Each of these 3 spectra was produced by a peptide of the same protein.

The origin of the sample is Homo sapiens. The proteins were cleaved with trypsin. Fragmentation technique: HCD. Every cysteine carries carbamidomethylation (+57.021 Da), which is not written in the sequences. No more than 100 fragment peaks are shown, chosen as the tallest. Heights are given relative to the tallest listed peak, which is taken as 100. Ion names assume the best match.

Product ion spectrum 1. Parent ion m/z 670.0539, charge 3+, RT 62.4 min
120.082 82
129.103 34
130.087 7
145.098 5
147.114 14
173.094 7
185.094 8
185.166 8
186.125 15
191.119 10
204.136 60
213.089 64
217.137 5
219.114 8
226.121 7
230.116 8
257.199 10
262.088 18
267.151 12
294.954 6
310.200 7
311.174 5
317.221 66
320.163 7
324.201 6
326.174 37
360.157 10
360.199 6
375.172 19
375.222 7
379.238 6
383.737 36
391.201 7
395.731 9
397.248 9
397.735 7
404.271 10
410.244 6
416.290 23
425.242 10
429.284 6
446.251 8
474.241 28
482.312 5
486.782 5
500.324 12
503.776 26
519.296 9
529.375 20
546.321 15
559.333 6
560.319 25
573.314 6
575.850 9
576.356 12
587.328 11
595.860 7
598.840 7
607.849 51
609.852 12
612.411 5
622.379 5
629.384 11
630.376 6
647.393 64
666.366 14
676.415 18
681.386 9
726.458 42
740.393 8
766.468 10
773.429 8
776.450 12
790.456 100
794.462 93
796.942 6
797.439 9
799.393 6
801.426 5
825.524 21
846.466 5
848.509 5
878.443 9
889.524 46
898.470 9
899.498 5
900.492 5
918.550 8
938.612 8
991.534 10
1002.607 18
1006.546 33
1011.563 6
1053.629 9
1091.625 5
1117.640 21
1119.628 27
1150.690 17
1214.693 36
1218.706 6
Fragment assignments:
- y1, 147.114
- y2, 204.136
- y3, 317.221
- y4, 416.290
- y5, 529.375
- y6, 676.415
- y7, 790.456
- y7++, 395.731
- y8, 889.524
- y9, 1002.607
- y10, 1117.640
- y11, 1214.693
- y11++, 607.849
- y12++, 681.386
- b2, 257.199
- b2++, 129.103
- b4, 429.284
- b5, 500.324
- b6, 647.393
- b6++, 324.201
- b7, 794.462
- b7++, 397.735
- b9, 1006.546
- b9++, 503.776
- b10, 1119.628
- b10++, 560.319
- b11, 1218.706
- b11++, 609.852
- b13++, 740.393
- b14++, 796.942
- b15++, 846.466
- y1-NH3, 130.087
- y2-H2O, 186.125
- y6-CH4SO, 612.411
- y7-CH4SO, 726.458
- y7-NH3, 773.429
- y8-CH4SO, 825.524
- y9-CH4SO, 938.612
- y11-CH4SO, 1150.690
- y11-CH4SO++, 575.850
- y11-H2O++, 598.840
- b5-H2O, 482.312
- b6-H2O, 629.384
- b7-H2O, 776.450
- a7, 766.468
- int AT-CO, 145.098
- int AT, 173.094
- int PD-CO, 185.094
- int AF-CO, 191.119
- int PD, 213.089
- int AF, 219.114
- int NM(+15.99), 262.088
- int TAF, 320.163
- int PDL, 326.174
- int FPD, 360.157
- int M(+15.99)LV, 360.199
- int NM(+15.99)L, 375.172
- int ATAF, 391.201
- int PDLV, 425.242
- int LVNM(+15.99), 474.241
- immonium F, 120.082
- y11-CH4SO++ isotope, 576.356
- b14++ isotope, 797.439
Top hit: KKATAFFPDLVNM(+15.99)LVLGK (almost certain)

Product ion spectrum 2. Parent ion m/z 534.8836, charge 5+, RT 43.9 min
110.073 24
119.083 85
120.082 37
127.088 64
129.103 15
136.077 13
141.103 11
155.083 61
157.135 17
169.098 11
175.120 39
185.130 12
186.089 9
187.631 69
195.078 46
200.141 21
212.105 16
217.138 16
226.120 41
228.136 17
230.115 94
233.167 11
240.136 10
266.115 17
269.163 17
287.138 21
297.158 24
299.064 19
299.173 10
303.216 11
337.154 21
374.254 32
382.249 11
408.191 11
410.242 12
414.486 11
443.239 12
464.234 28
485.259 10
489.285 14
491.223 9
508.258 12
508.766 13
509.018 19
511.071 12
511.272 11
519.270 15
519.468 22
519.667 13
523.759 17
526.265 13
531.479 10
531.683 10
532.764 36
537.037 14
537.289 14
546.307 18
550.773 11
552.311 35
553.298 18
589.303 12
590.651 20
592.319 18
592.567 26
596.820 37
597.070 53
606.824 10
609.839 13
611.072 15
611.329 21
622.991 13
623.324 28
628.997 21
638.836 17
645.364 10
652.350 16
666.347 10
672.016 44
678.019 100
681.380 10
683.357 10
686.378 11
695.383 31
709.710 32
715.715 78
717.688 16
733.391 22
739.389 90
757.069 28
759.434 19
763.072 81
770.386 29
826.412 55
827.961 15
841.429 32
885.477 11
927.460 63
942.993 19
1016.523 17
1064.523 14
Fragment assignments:
- y1, 175.120
- y2, 303.216
- y3, 374.254
- y3++, 187.631
- y4, 489.285
- y5, 652.350
- y7, 826.412
- y8, 927.460
- y8++, 464.234
- y9, 1064.523
- y9++, 532.764
- y10++, 589.303
- y11++, 638.836
- y12++, 695.383
- y13++, 759.434
- y14++, 827.961
- y14+++, 552.311
- y15++, 885.477
- y15+++, 590.651
- y16++, 942.993
- y16+++, 628.997
- y17++, 1016.523
- y17+++, 678.019
- y18+++, 715.715
- y19+++, 739.389
- y20+++, 763.072
- b2, 230.115
- b3, 287.138
- b6, 526.265
- y9-H2O++, 523.759
- y12-H2O++, 686.378
- b2-H2O, 212.105
- b6-H2O, 508.258
- precursor-NH3^5, 531.479
- int GP-CO, 127.088
- int PA-CO, 141.103
- int GP, 155.083
- int AL-CO, 157.135
- int PA, 169.098
- int AL, 185.130
- int QG, 186.089
- int AK, 200.141
- int GPA, 226.120
- int PAA, 240.136
- int GPAA, 297.158
- immonium H, 110.073
- immonium F, 120.082
- immonium Y, 136.077
- precursor-NH3^5 isotope, 531.683
Top hit: TQGPAALFDDHKLVLHTSSYDAKR (almost certain)

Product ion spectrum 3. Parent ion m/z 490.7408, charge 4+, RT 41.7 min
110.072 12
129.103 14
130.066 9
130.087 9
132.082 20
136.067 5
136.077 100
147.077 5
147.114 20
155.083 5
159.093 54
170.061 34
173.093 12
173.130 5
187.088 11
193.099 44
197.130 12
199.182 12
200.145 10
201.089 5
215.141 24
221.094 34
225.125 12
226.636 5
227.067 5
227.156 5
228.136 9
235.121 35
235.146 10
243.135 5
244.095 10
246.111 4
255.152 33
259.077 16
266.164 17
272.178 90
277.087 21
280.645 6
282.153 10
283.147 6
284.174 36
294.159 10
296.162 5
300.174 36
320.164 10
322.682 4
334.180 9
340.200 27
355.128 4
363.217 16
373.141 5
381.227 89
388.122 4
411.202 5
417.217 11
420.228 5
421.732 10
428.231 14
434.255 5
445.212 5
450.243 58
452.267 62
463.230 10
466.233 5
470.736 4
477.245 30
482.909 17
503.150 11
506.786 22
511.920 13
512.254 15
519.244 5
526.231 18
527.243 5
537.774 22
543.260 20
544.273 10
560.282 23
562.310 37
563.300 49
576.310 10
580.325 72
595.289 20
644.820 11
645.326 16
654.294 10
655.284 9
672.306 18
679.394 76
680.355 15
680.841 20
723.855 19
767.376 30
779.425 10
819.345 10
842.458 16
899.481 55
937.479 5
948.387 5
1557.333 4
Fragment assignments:
- y1, 147.114
- y2, 284.174
- y3, 381.227
- y4, 452.267
- y4++, 226.636
- y5, 580.325
- y6, 679.394
- y6++, 340.200
- y7, 842.458
- y7++, 421.732
- y8, 899.481
- y8++, 450.243
- y9++, 506.786
- y11++, 644.820
- b2, 300.174
- b3, 428.231
- b4, 543.260
- b5, 672.306
- b6, 819.345
- b7, 948.387
- y1-H2O, 129.103
- y1-NH3, 130.087
- y2-H2O, 266.164
- y3-H2O, 363.217
- y4-H2O, 434.255
- y5-NH3, 563.300
- y5-NH3++, 282.153
- b3-NH3, 411.202
- b4-NH3, 526.231
- b5-H2O, 654.294
- b5-NH3, 655.284
- a2, 272.178
- int GY-CO, 193.099
- int EL-CO, 215.141
- int GY, 221.094
- int EL-H2O, 225.125
- int VQ, 228.136
- int PH, 235.121
- int EL, 243.135
- int QD, 244.095
- int EM(+15.99)-H2O, 259.077
- int EM(+15.99), 277.087
- int GYV, 320.164
- int LGY, 334.180
- int QDE-H2O, 355.128
- int QDE, 373.141
- immonium H, 110.072
- immonium Y, 136.077
- immonium W, 159.093
- y11++ isotope, 645.326
Top hit: WIQDEM(+15.99)ELGYVQAPHK (almost certain)

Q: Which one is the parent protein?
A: Protein-arginine deiminase type-3 (PADI3, Q9ULW8).

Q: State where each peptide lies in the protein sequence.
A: TQGPAALFDDHKLVLHTSSYDAKR (187-210), WIQDEMELGYVQAPHK (347-362), KKATAFFPDLVNMLVLGK (578-595).

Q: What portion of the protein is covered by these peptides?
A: The peptides include 58 of the 664 residues of the protein (9%).